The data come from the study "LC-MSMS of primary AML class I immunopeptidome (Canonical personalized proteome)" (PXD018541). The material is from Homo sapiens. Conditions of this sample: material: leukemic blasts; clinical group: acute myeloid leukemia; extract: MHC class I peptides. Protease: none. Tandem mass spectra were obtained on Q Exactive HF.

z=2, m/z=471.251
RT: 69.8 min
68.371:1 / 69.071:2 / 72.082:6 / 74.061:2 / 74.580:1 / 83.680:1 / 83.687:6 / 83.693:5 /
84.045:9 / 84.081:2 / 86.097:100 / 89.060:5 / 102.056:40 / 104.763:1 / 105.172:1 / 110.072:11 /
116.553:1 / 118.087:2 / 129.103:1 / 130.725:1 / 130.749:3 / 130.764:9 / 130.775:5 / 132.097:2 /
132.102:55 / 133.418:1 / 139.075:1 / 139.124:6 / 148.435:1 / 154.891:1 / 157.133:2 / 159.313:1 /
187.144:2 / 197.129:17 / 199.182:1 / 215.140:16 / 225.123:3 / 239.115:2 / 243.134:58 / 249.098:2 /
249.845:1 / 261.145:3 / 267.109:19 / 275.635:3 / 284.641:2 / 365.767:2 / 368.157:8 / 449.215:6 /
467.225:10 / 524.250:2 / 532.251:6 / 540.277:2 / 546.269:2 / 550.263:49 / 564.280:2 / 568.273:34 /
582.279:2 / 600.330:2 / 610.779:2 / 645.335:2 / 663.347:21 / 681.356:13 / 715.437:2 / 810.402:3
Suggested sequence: HETVTIEL
P(correct): 0.99
Elemental formula: C41H68N10O15 | Matched intensity: 84% | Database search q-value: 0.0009 | Protein's organism: Homo sapiens
Marked peaks: imm V (72.082) | imm T (74.061) | imm E-H2O (84.045) | imm L/I (86.097) | imm E (102.056) | imm H (110.072) | y1 (132.102) | internal-TI-CO (187.144) | internal-TI-H2O (197.129) | internal-TI (215.140) | a2 (239.115) | y2-H2O (243.134) | b2-H2O (249.098) | y2 (261.145) | b2 (267.109) | b5-H2O^2+ (275.635) | b5^2+ (284.641) | b3 (368.157) | b4-H2O (449.215) | b4 (467.225) | a5 (540.277) | b5-H2O (550.263) | b5 (568.273) | b6-H2O (663.347) | b6 (681.356) | b7 (810.402)